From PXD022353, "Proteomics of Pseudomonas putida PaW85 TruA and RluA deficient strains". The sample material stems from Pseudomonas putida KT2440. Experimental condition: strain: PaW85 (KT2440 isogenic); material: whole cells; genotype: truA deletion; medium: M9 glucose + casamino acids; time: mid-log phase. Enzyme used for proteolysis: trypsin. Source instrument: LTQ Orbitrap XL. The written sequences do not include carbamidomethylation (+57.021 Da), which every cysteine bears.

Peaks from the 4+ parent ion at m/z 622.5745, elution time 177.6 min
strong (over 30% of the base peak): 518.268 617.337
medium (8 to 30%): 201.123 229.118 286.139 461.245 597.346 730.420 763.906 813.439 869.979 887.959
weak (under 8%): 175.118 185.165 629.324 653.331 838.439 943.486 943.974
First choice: VEGLWQVELQHADGSLQTIHAR
Match confidence: high
Next best: -
Mods: none
Matched intensity: 26%
Bonds covered: 7 of 21
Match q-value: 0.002
Protein's organism: Pseudomonas putida
Precursor neutral mass: 2486.269 Da
Order not fixed by the main ion series: V1-E2, L4-Q6, E8-Q10, H11-Q17, T18-A21
Assigned peaks: 175.118 -> y(1), 201.123 -> a(2), 229.118 -> b(2), 286.139 -> b(3), 597.346 -> y(5), 653.331 -> y(12)^2, 838.439 -> y(15)^2, 887.959 -> y(16)^2, 943.486 -> y(17)-NH3^2